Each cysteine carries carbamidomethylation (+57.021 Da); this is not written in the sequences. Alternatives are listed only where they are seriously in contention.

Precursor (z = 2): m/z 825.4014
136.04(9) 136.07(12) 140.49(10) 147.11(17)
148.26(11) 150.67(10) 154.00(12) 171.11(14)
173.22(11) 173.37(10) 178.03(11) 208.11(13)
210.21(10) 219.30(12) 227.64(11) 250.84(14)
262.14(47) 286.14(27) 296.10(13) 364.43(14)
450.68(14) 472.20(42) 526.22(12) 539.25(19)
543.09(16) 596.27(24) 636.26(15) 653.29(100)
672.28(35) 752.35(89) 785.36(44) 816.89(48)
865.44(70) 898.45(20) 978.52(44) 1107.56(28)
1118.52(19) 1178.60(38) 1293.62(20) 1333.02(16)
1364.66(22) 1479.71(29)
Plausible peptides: {"(ac)-KDADAEIIVGGNYDK": "probable"}
Mods: acetylation on the N-terminus; Formula: C71H112N18O27; Calculated monoisotopic mass: 1648.7944 Da; Explained intensity: 75%; From protein: L-glutamate gamma-semialdehyde dehydrogenase (Fjoh_1753, A5FJ30); Measured neutral mass: 1648.788 Da
Assignments: 136.07: imm. Y | 147.11: y1 | 171.11: b1 | 262.14: y2 | 286.14: b2 | 472.20: b4 | 526.22: b5-NH3 | 539.25: y4 | 596.27: y5 | 636.26: y6-NH3 | 653.29: y6 | 672.28: b6 | 752.35: y7 | 785.36: b7 | 816.89: p-NH3 2+ | 865.44: y8 | 898.45: b8 | 978.52: y9 | 1107.56: y10 | 1178.60: y11 | 1293.62: y12 | 1364.66: y13

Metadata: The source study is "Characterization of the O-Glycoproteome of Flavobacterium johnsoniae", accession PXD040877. Species sampled: Flavobacterium johnsoniae UW101. The sample: strain: UW101; extract: SDS-PAGE gel bands, trypsin digest. Proteins were subjected to digestion with trypsin. The mass spectrometer used for acquisition was Orbitrap Fusion Lumos.